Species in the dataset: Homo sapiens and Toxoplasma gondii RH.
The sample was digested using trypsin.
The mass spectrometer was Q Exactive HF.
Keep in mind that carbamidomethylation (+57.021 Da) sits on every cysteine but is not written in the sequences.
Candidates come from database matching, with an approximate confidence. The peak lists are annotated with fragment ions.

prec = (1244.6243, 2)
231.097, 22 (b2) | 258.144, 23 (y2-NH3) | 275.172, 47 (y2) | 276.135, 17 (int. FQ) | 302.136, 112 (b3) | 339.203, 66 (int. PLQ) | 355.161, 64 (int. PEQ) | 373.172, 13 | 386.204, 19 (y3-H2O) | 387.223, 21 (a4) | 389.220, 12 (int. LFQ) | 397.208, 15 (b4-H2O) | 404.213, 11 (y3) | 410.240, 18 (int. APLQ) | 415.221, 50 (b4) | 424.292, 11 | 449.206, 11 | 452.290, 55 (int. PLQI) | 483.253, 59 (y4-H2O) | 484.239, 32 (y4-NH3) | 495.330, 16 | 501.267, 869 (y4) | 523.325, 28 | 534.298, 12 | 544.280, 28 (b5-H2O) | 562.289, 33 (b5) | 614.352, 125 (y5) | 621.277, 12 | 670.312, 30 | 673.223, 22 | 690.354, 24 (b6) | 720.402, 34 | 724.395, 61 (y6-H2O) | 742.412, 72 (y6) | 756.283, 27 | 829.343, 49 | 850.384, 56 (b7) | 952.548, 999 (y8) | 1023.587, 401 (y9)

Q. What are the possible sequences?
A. TEALFQCGENTTLAPLQIPEQK
Reliability: secure, 99%